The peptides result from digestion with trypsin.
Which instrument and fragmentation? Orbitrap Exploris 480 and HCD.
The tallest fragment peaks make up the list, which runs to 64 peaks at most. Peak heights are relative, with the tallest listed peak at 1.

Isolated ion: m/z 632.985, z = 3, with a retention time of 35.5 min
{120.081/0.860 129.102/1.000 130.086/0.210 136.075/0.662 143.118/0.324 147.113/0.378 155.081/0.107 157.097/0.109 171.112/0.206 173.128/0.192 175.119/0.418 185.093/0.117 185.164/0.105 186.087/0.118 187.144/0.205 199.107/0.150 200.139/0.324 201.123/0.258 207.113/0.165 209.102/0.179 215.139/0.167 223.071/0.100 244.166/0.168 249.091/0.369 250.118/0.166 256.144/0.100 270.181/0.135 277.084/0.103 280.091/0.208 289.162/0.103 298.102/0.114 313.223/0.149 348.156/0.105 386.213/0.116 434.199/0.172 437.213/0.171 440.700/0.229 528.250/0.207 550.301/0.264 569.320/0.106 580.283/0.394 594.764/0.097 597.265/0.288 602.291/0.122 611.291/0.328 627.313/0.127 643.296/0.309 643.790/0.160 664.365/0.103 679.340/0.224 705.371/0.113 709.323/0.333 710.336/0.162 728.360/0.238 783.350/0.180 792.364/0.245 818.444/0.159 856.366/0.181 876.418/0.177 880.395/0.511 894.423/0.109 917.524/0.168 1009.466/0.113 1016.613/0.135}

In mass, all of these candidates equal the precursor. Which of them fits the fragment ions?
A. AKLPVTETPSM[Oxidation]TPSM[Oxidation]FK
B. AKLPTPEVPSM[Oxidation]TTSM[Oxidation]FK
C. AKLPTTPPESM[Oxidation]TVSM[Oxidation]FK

Choice C, AKLPTTPPESM[Oxidation]TVSM[Oxidation]FK. The counts of b and y ions that match are 4 for A, 4 for B and 8 for C.

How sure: 0.99
Annotation: 120.081 imm(F), 129.102 y1-18, 130.086 y1-17, 147.113 y1, 200.139 b2, 313.223 b3, 348.156 internal-M[Oxidation]TV, 528.250 y4, 594.764 y10^2, 611.291 y11-64^2, 627.313 y5, 643.296 y11^2, 664.365 y6-64, 728.360 y6, 917.524 b9-18
Probable co-eluting peptide: HAVELEQSFM[Oxidation]EGAYNR, 3+, precursor 632.96. Ions: 175.119 y1, 209.102 b2, 289.162 y2, 437.213 b4, 550.301 b5, 580.283 y5, 679.340 b6, 709.323 y6, 856.366 y7